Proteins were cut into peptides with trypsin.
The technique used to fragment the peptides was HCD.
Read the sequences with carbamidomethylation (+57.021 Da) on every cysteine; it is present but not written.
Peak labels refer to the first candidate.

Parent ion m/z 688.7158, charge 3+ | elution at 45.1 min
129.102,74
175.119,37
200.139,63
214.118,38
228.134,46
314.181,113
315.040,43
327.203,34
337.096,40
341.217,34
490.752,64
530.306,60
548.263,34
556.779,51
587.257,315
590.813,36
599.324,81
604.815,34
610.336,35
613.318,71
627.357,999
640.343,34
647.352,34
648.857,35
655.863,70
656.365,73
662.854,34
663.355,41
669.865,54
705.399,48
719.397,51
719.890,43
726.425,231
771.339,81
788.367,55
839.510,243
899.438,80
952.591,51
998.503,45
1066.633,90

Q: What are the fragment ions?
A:
175.119 y1
200.139 int. NI-CO
214.118 int. VN
228.134 int. NI
314.181 y7++
327.203 int. VNI
341.217 int. NIL
490.752 b8-H2O++
530.306 y6
548.263 b9-NH3++
556.779 b9++
587.257 b4
604.815 b10-NH3++
610.336 y7-NH3
613.318 b10++
627.357 y7
669.865 b11++
719.397 b12++
726.425 y8
771.339 b6
839.510 y9
899.438 b7
952.591 y10
998.503 b8
1066.633 y11

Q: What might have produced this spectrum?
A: ERWDPSKVNILVPGAGLGR, high, 99%

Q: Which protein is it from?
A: Carnosine N-methyltransferase (CARNMT1, Q8N4J0), residues 195 to 213.